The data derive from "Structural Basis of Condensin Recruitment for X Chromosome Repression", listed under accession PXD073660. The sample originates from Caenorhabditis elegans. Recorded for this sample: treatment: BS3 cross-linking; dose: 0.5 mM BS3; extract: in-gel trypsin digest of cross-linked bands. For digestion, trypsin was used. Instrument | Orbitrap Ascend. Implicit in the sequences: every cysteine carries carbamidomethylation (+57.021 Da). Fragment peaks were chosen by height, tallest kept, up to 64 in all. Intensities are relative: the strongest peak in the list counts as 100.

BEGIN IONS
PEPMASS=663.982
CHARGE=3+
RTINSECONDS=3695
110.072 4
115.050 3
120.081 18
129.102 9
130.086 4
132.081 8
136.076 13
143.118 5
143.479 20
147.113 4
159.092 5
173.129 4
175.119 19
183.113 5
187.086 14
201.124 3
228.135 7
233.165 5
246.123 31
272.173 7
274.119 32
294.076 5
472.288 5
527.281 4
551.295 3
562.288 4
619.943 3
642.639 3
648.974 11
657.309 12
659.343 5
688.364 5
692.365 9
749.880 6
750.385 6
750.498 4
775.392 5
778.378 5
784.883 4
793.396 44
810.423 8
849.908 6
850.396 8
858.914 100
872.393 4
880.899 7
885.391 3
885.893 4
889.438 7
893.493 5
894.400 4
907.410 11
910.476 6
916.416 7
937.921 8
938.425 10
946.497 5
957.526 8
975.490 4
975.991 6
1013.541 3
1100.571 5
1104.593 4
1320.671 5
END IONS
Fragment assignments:
imm F 120.081
imm W 159.092
int(SL-CO) 173.129
y1 175.119
int(SL-H2O) 183.113
int(SL) 201.124
y4-NH3 2+ 228.135
a2 246.123
y2 272.173
b2 274.119
y4 472.288
y10 2+ 551.295
y6 688.364
y13 2+ 749.880
y13 2+ isotope 750.385
y7 775.392
y14-NH3 2+ 784.883
y14 2+ 793.396
y15-H2O 2+ 849.908
y15-NH3 2+ 850.396
y15 2+ 858.914
y8 889.438
First choice: SWMSDFIVLNSSESLPR plus a sodium ion in place of a proton (+21.982 Da), site not determined
Confidence: fairly high
Other possibilities: n/a